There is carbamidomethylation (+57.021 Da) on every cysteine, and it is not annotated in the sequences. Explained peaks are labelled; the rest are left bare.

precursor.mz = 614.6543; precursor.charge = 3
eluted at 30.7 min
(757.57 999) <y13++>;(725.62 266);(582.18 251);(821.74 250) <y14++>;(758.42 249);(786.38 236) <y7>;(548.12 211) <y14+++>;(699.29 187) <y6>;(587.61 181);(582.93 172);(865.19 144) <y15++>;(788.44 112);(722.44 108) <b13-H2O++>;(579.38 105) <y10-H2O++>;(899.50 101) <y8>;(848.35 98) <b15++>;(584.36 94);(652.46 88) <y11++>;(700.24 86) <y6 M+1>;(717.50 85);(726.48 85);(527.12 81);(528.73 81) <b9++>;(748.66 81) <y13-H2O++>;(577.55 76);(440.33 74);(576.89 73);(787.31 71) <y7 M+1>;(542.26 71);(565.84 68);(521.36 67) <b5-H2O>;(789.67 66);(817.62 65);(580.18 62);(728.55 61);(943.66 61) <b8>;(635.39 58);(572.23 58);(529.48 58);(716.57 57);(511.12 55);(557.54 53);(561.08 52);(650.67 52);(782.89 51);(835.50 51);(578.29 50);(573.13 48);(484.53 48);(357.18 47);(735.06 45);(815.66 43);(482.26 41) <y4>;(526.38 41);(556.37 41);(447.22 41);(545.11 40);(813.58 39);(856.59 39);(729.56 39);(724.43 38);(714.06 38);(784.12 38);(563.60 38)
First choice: ISKPIKFELSGCTSM(ox)K
Est. probability: 0.99
Close rivals: none found
Modified residues: oxidation on M15
Formula: C80H136N20O25S2
Calculated mass: 1840.9427 Da
Error: -0.9 ppm
Intensity explained: 47%
Cleavages seen: 9 of 15
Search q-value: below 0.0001
Protein: CCN family member 2 (CCN2, P29279)
Protein positions: 262-277
Species: Homo sapiens
Precursor neutral mass: 1840.941 Da
Order not fixed by the main ion series: P4-I5, K6-E8, G11-C12, T13-M15

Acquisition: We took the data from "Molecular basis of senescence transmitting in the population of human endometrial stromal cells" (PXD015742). Organism(s): Homo sapiens. Experimental condition: strain: endometrial stromal cells from menstrual blood; material: conditioned medium (secretome); treatment: untreated (young control); medium: serum-free DMEM/F12, 16 h conditioning. Peptides were produced with trypsin as the protease. Mass spectrometer: LTQ Orbitrap Velos. Low-resolution MS/MS; allow 0.5 m/z on fragment masses.